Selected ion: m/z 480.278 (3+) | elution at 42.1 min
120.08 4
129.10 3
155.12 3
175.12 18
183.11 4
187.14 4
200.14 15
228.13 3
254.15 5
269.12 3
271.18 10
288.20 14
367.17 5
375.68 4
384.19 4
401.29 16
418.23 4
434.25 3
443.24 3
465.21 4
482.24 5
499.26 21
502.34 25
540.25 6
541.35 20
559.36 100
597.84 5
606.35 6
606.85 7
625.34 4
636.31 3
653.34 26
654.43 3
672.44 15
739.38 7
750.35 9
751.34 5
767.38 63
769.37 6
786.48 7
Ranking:
1) NLRDPGNLGTILR, 99%
Modifications: none; Calculated mass: 1437.8052 Da; From protein: rRNA methyltransferase 3, mitochondrial (MRM3, Q9HC36); Residues: 216-228; Species: Homo sapiens; Measured neutral mass: 1437.812 Da; Residues whose order the peaks leave open: N1-L2, R3-D4, P5-G6
Explained peaks: 175.12: y_1; 288.20: y_2; 401.29: y_3; 502.34: y_4; 559.36: y_5; 672.44: y_6; 786.48: y_7; 606.35: y_11²⁺; 228.13: b_2; 499.26: b_4; 653.34: b_6; 767.38: b_7; 384.19: b_7²⁺; 271.18: y_2-NH3; 541.35: y_5-H2O; 654.43: y_6-H2O; 597.84: y_11-NH3²⁺; 482.24: b_4-NH3; 636.31: b_6-NH3; 750.35: b_7-NH3; 375.68: b_7-NH3²⁺; 200.14: a_2; 625.34: a_6; 739.38: a_7; 269.12: internal-PGN; 606.85: y_11²⁺+i

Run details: This one is from Homo sapiens. For these spectra the fragmentation method was HCD.